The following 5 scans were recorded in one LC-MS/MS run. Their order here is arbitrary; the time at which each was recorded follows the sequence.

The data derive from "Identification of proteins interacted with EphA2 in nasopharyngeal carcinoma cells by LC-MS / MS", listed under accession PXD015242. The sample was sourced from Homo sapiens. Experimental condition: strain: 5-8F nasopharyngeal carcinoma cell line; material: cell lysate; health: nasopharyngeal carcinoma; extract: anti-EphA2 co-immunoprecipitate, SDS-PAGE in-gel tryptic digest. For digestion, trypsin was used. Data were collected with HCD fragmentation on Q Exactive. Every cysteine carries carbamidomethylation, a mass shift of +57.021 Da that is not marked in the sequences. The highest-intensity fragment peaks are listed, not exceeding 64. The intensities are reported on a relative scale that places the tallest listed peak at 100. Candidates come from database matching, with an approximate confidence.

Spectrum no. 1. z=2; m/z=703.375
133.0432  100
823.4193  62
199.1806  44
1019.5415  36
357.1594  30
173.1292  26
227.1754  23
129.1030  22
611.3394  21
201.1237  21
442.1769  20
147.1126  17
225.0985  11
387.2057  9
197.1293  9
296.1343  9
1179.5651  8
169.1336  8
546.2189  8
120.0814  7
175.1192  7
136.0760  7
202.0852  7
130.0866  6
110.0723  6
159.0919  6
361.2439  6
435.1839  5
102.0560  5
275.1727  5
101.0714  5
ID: LLCPVPDSYTLK
Estimated confidence: 99%
Fragment ions:
- 129.1030: y1-H2O
- 130.0866: y1-NH3
- 133.0432: imm C(cam)
- 136.0760: imm Y
- 147.1126: y1
- 169.1336: PV-CO internal
- 197.1293: PV internal
- 199.1806: a2
- 227.1754: b2
- 357.1594: CPV internal
- 361.2439: y3
- 387.2057: b3
- 611.3394: y5
- 823.4193: y7
- 1019.5415: y9
- 1179.5651: y10
Retention time: 31.8 min

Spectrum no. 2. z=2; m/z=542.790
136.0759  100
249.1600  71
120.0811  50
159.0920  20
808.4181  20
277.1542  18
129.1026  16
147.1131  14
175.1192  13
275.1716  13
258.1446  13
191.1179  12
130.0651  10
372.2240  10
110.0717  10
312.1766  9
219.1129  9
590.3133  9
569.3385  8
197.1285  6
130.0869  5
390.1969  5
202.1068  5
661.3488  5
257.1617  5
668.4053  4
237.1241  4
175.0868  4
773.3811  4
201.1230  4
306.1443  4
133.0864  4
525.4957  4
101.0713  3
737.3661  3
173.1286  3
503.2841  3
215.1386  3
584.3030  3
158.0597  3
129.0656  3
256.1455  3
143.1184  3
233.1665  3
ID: YIFASLDQK
Estimated confidence: 99%
Fragment ions:
- 101.0713: imm Q
- 120.0811: imm F
- 129.1026: y1-H2O
- 130.0869: y1-NH3
- 136.0759: imm Y
- 147.1131: y1
- 173.1286: SL-CO internal
- 191.1179: FA-CO internal
- 201.1230: SL internal
- 219.1129: FA internal
- 249.1600: a2
- 257.1617: y2-H2O
- 258.1446: y2-NH3
- 275.1716: y2
- 277.1542: b2
- 306.1443: FAS internal
- 390.1969: y3
- 503.2841: y4
- 590.3133: y5
- 661.3488: y6
- 808.4181: y7
Retention time: 30.0 min

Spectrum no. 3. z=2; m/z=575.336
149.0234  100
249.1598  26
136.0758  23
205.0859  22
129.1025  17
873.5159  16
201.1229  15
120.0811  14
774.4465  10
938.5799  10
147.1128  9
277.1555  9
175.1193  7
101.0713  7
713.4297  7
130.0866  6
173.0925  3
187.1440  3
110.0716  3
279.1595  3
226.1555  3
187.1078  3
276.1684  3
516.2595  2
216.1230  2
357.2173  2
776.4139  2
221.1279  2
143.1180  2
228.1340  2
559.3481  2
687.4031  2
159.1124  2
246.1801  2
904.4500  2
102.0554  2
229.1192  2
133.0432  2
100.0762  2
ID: YIVSQLGLTR
Estimated confidence: 99%
Fragment ions:
- 101.0713: imm Q
- 136.0758: imm Y
- 175.1193: y1
- 249.1598: a2
- 276.1684: y2
- 277.1555: b2
- 559.3481: y5
- 774.4465: y7
- 873.5159: y8
Retention time: 30.2 min

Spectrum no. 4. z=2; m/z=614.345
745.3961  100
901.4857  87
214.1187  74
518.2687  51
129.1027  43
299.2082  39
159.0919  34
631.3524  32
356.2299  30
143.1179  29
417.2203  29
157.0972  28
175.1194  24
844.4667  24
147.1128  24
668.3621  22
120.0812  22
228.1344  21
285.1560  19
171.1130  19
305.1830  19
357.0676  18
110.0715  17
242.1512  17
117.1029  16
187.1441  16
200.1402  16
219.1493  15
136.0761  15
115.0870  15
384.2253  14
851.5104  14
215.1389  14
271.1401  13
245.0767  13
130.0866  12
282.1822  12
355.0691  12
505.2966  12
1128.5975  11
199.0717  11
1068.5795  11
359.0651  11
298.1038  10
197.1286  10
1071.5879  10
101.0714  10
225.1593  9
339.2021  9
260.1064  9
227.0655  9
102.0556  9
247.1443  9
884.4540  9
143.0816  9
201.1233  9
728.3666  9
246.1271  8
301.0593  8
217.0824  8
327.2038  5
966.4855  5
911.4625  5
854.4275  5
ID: VGGLGVNLTGANR
Estimated confidence: 99%
Fragment ions:
- 129.1027: a2
- 143.1179: GL-CO internal
- 157.0972: b2
- 171.1130: GL internal
- 175.1194: y1
- 187.1441: LT-CO internal
- 197.1286: LT-H2O internal
- 200.1402: NL-CO internal
- 214.1187: b3
- 215.1389: LT internal
- 228.1344: NL internal
- 271.1401: GVN internal
- 285.1560: GGLG internal
- 299.2082: a4
- 327.2038: b4
- 356.2299: a5
- 384.2253: b5
- 417.2203: y4
- 518.2687: y5
- 631.3524: y6
- 728.3666: y7-NH3
- 745.3961: y7
- 844.4667: y8
- 884.4540: y9-NH3
- 901.4857: y9
- 1071.5879: y11
Retention time: 25.7 min

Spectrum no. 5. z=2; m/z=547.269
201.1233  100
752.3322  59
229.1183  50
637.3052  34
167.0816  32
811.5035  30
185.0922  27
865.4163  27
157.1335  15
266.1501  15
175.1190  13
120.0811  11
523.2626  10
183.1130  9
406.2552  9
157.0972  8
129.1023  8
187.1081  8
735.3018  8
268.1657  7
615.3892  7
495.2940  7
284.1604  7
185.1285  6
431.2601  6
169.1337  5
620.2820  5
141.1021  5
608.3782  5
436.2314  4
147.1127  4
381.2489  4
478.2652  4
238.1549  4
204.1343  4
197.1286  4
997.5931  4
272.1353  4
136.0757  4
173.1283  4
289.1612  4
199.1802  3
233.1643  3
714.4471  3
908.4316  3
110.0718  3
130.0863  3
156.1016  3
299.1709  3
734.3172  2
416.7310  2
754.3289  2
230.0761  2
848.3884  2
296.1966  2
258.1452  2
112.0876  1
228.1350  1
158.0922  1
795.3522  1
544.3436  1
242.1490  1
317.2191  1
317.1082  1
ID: DLIDNSFNR
Estimated confidence: 99%
Fragment ions:
- 112.0876: imm R-NH3
- 120.0811: imm F
- 158.0922: y1-NH3
- 175.1190: y1
- 201.1233: a2
- 229.1183: b2
- 230.0761: DN internal
- 272.1353: y2-NH3
- 289.1612: y2
- 317.1082: DNS internal
- 436.2314: y3
- 523.2626: y4
- 620.2820: y5-NH3
- 637.3052: y5
- 734.3172: y6-H2O
- 735.3018: y6-NH3
- 752.3322: y6
- 848.3884: y7-NH3
- 865.4163: y7
Retention time: 28.5 min